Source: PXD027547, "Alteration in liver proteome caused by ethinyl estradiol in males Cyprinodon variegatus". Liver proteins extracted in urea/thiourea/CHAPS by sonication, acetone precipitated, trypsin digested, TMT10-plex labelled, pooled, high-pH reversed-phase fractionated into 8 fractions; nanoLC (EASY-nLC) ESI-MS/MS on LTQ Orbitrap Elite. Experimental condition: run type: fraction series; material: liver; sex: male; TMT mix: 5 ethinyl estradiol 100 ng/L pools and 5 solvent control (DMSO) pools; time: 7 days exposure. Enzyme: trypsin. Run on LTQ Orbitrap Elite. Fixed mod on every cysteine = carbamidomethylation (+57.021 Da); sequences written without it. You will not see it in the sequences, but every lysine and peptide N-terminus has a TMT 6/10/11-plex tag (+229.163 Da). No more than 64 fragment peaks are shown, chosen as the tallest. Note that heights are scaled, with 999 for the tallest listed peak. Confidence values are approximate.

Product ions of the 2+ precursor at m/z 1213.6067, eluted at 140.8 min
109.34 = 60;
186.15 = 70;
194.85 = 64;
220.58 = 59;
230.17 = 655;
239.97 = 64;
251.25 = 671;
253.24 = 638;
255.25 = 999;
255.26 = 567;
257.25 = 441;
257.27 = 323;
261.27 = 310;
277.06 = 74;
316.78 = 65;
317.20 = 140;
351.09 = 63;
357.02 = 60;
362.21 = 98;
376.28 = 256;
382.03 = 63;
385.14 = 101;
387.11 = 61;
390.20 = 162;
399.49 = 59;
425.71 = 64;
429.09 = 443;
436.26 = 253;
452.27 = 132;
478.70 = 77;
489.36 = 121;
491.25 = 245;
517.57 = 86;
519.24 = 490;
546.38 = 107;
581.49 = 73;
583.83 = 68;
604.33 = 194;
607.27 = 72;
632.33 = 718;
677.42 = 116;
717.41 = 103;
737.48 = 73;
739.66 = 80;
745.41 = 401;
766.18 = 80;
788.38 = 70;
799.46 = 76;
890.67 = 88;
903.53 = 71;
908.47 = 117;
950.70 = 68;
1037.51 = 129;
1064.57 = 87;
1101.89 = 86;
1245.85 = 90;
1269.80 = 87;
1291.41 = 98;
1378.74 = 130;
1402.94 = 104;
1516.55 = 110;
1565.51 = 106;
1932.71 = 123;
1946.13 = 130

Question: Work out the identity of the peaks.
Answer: b3 (632.33); whole tag (230.17); b2 (519.24); b4 (745.41); y1 (376.28); a2 (491.25); a3 (604.33); b1 (390.20); b6 (1037.51); y2 (489.36); b5 (908.47); y4 (677.42); y3 (546.38); a4 (717.41); PGDD internal (385.14); a1 (362.21)

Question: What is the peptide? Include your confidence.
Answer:
1) CELLYEGPGDDEAAMGIK | 99%

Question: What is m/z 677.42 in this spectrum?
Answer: What appears at m/z 677.42 is y4, namely the last 4 residues (MGIK), charge 1+.